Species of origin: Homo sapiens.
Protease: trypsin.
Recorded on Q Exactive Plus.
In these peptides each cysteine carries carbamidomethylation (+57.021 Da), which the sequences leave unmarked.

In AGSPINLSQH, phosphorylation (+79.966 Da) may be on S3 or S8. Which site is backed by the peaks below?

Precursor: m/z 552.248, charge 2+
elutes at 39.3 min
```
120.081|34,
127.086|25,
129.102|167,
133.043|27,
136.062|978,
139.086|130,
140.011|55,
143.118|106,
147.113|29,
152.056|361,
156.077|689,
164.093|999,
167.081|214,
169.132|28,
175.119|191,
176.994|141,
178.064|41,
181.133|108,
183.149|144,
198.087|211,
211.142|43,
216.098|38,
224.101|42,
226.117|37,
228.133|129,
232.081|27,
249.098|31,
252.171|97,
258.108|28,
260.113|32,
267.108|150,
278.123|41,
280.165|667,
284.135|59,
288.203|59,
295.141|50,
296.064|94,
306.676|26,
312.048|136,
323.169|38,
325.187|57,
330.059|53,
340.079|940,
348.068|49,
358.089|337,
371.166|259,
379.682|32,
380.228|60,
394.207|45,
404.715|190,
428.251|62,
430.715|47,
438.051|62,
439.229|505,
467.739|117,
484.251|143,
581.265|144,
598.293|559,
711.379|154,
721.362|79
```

The site of modification is S3; the peptide is AGS(+79.97)PINLSQH. With the modification on S3 there is a fit to y3 at 371.166, y7++ at 404.715 and y5 at 598.293; with it on S8 there is not.

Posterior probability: 0.99
Fragment matches:
m/z 156.08: y1
m/z 598.29: y5
m/z 439.23: y8-H3PO4++
m/z 371.17: y3
m/z 198.09: b3-H3PO4
m/z 404.72: y7++
m/z 711.38: y6
m/z 267.11: y2-NH3
m/z 581.27: y5-NH3
m/z 484.25: y4
m/z 467.74: y9-H3PO4++
m/z 296.06: b3
m/z 428.25: int. INLS
m/z 284.14: y2
m/z 325.19: int. PIN
m/z 295.14: b4-H3PO4